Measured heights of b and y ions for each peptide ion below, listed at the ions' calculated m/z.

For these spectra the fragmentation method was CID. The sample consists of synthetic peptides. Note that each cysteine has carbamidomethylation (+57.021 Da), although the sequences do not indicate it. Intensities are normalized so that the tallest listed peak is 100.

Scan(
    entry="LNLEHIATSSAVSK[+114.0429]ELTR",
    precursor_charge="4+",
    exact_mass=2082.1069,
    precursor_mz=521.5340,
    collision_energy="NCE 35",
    peaks=[(175.119,2,"y1"),(228.134,9,"b2"),(276.167,5,"y2"),(341.218,2,"b3"),(360.706,1,"b6++"),(380.719,3,"y5++"),(389.251,5,"y3"),(396.224,2,"b7++"),(424.235,11,"y6++"),(431.565,2,"y11+++"),(446.748,2,"b8++"),(455.244,1,"y12+++"),(470.261,2,"b4"),(473.769,7,"y7++"),(490.264,2,"b9++"),(492.939,4,"y13+++"),(509.288,6,"y8++"),(533.780,1,"b10++"),(538.625,7,"y14+++"),(552.804,4,"y9++"),(565.628,2,"b15+++"),(569.299,3,"b11++"),(581.639,9,"y15+++"),(596.320,7,"y10++"),(603.323,1,"b16+++"),(607.320,6,"b5"),(618.833,2,"b12++"),(619.334,100,"y16+++"),(637.006,1,"b17+++"),(646.844,15,"y11++"),(657.348,49,"y17+++"),(662.349,2,"b13++"),(682.362,9,"y12++"),(738.904,2,"y13++"),(760.431,2,"y5"),(791.441,2,"b7"),(807.434,2,"y14++"),(847.463,5,"y6"),(946.532,1,"y7")]
)

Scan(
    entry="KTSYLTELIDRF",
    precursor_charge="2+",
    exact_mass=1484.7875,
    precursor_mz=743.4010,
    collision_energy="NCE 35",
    peaks=[(230.150,4,"b2"),(317.182,1,"b3"),(322.187,31,"y2"),(437.214,15,"y3"),(447.240,2,"y7++"),(480.245,4,"b4"),(550.298,25,"y4"),(593.329,14,"b5"),(628.830,1,"y10++"),(660.862,68,"b11++"),(663.382,39,"y5"),(679.354,3,"y11++"),(694.377,9,"b6"),(792.425,30,"y6"),(823.420,13,"b7"),(893.473,100,"y7"),(936.504,14,"b8"),(1006.557,51,"y8"),(1049.588,13,"b9"),(1164.615,26,"b10"),(1169.620,25,"y9"),(1256.652,67,"y10"),(1357.700,63,"y11")]
)

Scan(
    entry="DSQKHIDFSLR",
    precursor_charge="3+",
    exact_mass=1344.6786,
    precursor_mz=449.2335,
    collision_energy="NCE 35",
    peaks=[(175.119,9,"y1"),(203.066,4,"b2"),(288.203,6,"y2"),(298.643,13,"b5++"),(355.185,19,"b6++"),(375.235,45,"y3"),(412.698,47,"b7++"),(486.233,4,"b8++"),(508.288,17,"y8++"),(522.303,91,"y4"),(529.749,2,"b9++"),(572.317,11,"y9++"),(586.291,4,"b10++"),(596.279,15,"b5"),(615.833,6,"y10++"),(637.330,100,"y5"),(750.414,17,"y6"),(887.473,6,"y7")]
)

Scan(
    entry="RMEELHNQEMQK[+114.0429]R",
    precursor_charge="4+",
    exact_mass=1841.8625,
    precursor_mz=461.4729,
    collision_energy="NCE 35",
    peaks=[(175.119,3,"y1"),(273.161,1,"y3++"),(288.149,2,"b2"),(338.682,8,"y4++"),(389.845,6,"b9+++"),(395.524,4,"y8+++"),(398.692,6,"b6++"),(403.203,2,"y5++"),(417.191,23,"b3"),(433.525,57,"b10+++"),(476.233,1,"y10+++"),(519.743,26,"b8++"),(524.254,3,"y7++"),(545.315,26,"y3"),(546.234,20,"b4"),(556.924,3,"b12+++"),(562.928,10,"y12+++"),(584.264,100,"b9++"),(592.783,4,"y8++"),(649.325,12,"y9++"),(659.318,5,"b5"),(676.356,4,"y4"),(713.814,3,"b11++")]
)

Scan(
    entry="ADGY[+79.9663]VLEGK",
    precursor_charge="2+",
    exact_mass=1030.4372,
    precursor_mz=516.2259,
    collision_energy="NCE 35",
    peaks=[(147.113,2,"y1"),(187.071,21,"b2"),(204.134,43,"y2"),(244.093,3,"b3"),(273.168,6,"y5++"),(333.177,40,"y3"),(423.194,46,"y7++"),(446.261,32,"y4"),(480.707,39,"y8++"),(487.122,23,"b4"),(545.329,40,"y5"),(586.191,12,"b5"),(699.275,16,"b6"),(788.359,12,"y6"),(828.318,31,"b7"),(845.380,100,"y7"),(885.339,16,"b8"),(960.407,5,"y8")]
)

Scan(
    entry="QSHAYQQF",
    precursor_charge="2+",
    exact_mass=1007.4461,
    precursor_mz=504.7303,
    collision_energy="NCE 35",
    peaks=[(166.086,17,"y1"),(294.145,22,"y2"),(353.157,2,"b3"),(358.162,14,"b6++"),(397.185,5,"y6++"),(422.203,100,"y3"),(424.194,9,"b4"),(440.701,5,"y7++"),(585.267,5,"y4"),(587.257,17,"b5"),(656.304,3,"y5"),(715.316,45,"b6"),(793.363,12,"y6"),(843.374,32,"b7")]
)

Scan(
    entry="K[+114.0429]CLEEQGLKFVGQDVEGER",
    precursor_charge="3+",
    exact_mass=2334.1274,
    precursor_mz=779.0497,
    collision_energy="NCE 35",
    peaks=[(258.634,1,"b3++"),(304.162,1,"y2"),(361.183,13,"y3"),(387.676,1,"b5++"),(403.176,10,"b2"),(480.216,1,"b7++"),(490.226,10,"y4"),(494.738,2,"y9++"),(516.260,10,"b3"),(536.758,2,"b8++"),(568.273,3,"y10++"),(589.294,29,"y5"),(600.806,3,"b9++"),(632.320,17,"y11++"),(645.302,9,"b4"),(674.340,27,"b10++"),(688.862,6,"y12++"),(704.321,19,"y6"),(717.373,17,"y13++"),(723.874,33,"b11++"),(752.385,9,"b12++"),(781.402,1,"y14++"),(816.414,8,"b13++"),(832.380,15,"y7"),(845.923,16,"y15++"),(873.928,7,"b14++"),(889.401,100,"y8"),(902.404,11,"b6"),(910.445,17,"y16++"),(923.462,5,"b15++"),(959.425,9,"b7"),(966.987,39,"y17++"),(988.469,52,"y9"),(1016.494,2,"b17++"),(1047.002,33,"y18++"),(1072.509,28,"b8"),(1081.015,8,"b18++"),(1135.538,40,"y10"),(1200.604,4,"b9"),(1263.633,5,"y11"),(1347.673,1,"b10")]
)

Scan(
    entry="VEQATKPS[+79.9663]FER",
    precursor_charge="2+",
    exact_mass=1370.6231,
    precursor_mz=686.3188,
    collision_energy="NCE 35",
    peaks=[(229.118,11,"b2"),(304.162,7,"y2"),(329.182,4,"b6++"),(357.177,46,"b3"),(358.144,7,"y5++"),(422.192,4,"y6++"),(428.214,25,"b4"),(451.230,25,"y3"),(461.208,4,"b8++"),(472.716,73,"y7++"),(508.234,3,"y8++"),(529.262,81,"b5"),(572.263,37,"y9++"),(599.263,7,"b10++"),(618.228,61,"y4"),(636.785,98,"y10++"),(657.357,57,"b6"),(715.281,100,"y5"),(754.409,3,"b7"),(843.376,26,"y6"),(944.424,32,"y7"),(1015.461,26,"y8"),(1068.476,2,"b9"),(1143.519,2,"y9"),(1197.519,17,"b10")]
)

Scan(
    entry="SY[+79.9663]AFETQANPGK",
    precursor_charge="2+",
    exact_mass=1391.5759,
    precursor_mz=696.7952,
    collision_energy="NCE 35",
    peaks=[(204.134,2,"y2"),(301.187,83,"y3"),(331.069,30,"b2"),(402.106,36,"b3"),(415.230,35,"y4"),(486.267,32,"y5"),(496.246,1,"y9++"),(531.764,3,"y10++"),(549.174,35,"b4"),(614.326,30,"y6"),(653.279,5,"y11++"),(678.217,46,"b5"),(715.373,68,"y7"),(779.265,11,"b6"),(844.416,53,"y8"),(907.323,18,"b7"),(978.360,28,"b8"),(991.484,35,"y9"),(1062.521,41,"y10"),(1092.403,100,"b9"),(1189.456,3,"b10"),(1246.478,7,"b11")]
)

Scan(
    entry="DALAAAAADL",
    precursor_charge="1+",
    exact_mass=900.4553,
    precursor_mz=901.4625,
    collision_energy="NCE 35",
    peaks=[(371.193,2,"b4"),(442.230,6,"b5"),(460.240,3,"y5"),(513.267,15,"b6"),(531.277,6,"y6"),(584.304,39,"b7"),(602.314,2,"y7"),(655.341,84,"b8"),(715.398,2,"y8"),(770.368,100,"b9"),(786.436,5,"y9")]
)

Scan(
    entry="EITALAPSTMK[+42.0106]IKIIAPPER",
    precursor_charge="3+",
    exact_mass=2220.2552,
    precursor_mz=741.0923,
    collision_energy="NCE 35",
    peaks=[(243.134,2,"b2"),(249.637,1,"y4++"),(341.698,1,"y6++"),(344.182,1,"b3"),(398.240,2,"y7++"),(401.214,2,"y3"),(415.219,6,"b4"),(498.267,66,"y4"),(528.303,6,"b5"),(569.304,23,"y5"),(599.340,17,"b6"),(603.882,3,"y10++"),(649.855,2,"b12++"),(669.402,6,"y11++"),(682.388,22,"y6"),(696.393,4,"b7"),(713.902,13,"b13++"),(719.926,6,"y12++"),(763.442,1,"y13++"),(770.444,17,"b14++"),(783.425,3,"b8"),(795.472,10,"y7"),(811.969,100,"y14++"),(826.986,25,"b15++"),(847.487,51,"y15++"),(862.505,65,"b16++"),(884.472,2,"b9"),(904.029,18,"y16++"),(911.031,2,"b17++"),(923.567,1,"y8"),(939.548,8,"y17++"),(959.558,2,"b18++"),(990.072,30,"y18++"),(1015.513,1,"b10"),(1024.079,2,"b19++"),(1036.651,8,"y9"),(1046.614,2,"y19++"),(1206.757,1,"y10")]
)

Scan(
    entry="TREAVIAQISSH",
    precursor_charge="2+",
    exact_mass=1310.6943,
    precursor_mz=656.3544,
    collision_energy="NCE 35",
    peaks=[(243.109,20,"y2"),(258.156,6,"b2"),(321.664,1,"y6++"),(330.141,35,"y3"),(371.216,4,"b7++"),(387.199,4,"b3"),(435.246,6,"b8++"),(443.225,31,"y4"),(458.236,7,"b4"),(491.788,8,"b9++"),(535.304,6,"b10++"),(557.304,38,"b5"),(571.283,12,"y5"),(578.820,2,"b11++"),(605.831,4,"y11++"),(642.321,58,"y6"),(670.388,64,"b6"),(741.425,48,"b7"),(755.405,28,"y7"),(854.473,8,"y8"),(869.484,83,"b8"),(925.510,6,"y9"),(982.568,96,"b9"),(1054.553,10,"y10"),(1069.600,69,"b10"),(1156.632,100,"b11")]
)

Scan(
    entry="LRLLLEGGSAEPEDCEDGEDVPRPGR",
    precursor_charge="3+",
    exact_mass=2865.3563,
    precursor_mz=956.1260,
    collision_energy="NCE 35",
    peaks=[(291.677,11,"y5++"),(329.193,17,"y3"),(341.211,87,"y6++"),(383.277,2,"b3"),(398.725,12,"y7++"),(426.769,6,"b8++"),(463.246,1,"y8++"),(470.285,1,"b9++"),(485.294,2,"y4"),(491.757,100,"y9++"),(496.361,3,"b4"),(549.270,13,"y10++"),(570.325,1,"b11++"),(582.347,13,"y5"),(609.445,3,"b5"),(613.792,4,"y11++"),(681.415,21,"y6"),(683.372,5,"b13++"),(693.807,37,"y12++"),(738.487,18,"b6"),(740.886,5,"b14++"),(751.320,18,"y13++"),(795.509,4,"b7"),(796.442,5,"y7"),(815.842,3,"y14++"),(820.901,4,"b15++"),(852.530,5,"b8"),(864.368,71,"y15++"),(885.422,6,"b16++"),(925.485,20,"y8"),(928.889,38,"y16++"),(939.562,32,"b9"),(942.936,4,"b17++"),(964.408,3,"y17++"),(971.447,2,"b18++"),(982.506,13,"y9"),(1007.924,7,"y18++"),(1010.599,6,"b10"),(1036.435,5,"y19++"),(1064.945,8,"y20++"),(1093.481,6,"b20++"),(1097.533,6,"y10"),(1129.467,8,"y21++"),(1139.642,54,"b11"),(1143.016,6,"b21++"),(1186.009,9,"y22++"),(1191.542,13,"b22++"),(1226.576,2,"y11"),(1236.695,2,"b12"),(1242.551,6,"y23++"),(1269.593,20,"b23++"),(1299.093,5,"y24++"),(1346.630,4,"b25++"),(1365.737,9,"b13"),(1386.607,2,"y12"),(1480.764,33,"b14"),(1769.837,2,"b16"),(1884.864,20,"b17")]
)